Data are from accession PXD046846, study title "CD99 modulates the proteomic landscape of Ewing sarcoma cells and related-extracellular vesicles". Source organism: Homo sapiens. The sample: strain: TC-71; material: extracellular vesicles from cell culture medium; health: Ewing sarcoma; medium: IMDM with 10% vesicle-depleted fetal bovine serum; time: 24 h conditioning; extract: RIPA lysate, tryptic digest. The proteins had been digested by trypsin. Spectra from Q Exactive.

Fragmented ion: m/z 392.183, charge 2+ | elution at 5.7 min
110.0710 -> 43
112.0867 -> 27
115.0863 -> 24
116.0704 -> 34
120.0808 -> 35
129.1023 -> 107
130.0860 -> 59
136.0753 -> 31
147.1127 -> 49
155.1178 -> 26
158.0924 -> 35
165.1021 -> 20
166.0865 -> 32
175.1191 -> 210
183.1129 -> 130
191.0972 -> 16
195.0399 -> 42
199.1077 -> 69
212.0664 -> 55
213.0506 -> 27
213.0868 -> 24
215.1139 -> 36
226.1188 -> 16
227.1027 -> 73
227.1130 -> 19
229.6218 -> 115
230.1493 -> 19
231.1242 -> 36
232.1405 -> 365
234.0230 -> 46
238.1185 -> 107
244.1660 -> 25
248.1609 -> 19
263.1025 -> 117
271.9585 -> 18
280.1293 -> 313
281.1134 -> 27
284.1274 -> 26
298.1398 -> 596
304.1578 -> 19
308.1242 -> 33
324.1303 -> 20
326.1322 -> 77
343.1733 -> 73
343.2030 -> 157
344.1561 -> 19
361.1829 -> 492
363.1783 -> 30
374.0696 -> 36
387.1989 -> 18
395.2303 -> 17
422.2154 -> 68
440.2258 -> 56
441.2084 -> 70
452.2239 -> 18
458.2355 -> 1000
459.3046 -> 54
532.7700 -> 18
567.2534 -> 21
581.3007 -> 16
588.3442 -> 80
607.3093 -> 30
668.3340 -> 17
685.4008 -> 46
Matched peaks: 112.0867 = imm. R-NH3, 158.0924 = y1-NH3, 175.1191 = y1, 195.0399 = b2-H2O, 199.1077 = int(PE-CO), 213.0506 = b2, 215.1139 = y2-NH3, 227.1027 = int(PE), 229.6218 = y4++, 232.1405 = y2, 298.1398 = a3, 308.1242 = b3-H2O, 326.1322 = b3, 343.1733 = y3-H2O, 344.1561 = y3-NH3, 361.1829 = y3, 440.2258 = y4-H2O, 441.2084 = y4-NH3, 458.2355 = y4, 668.3340 = y6
Potential peptides:
#1 DN(-nh3)IPEGR	0.40
#2 anything else	0.60
Measured neutral mass: 782.351 Da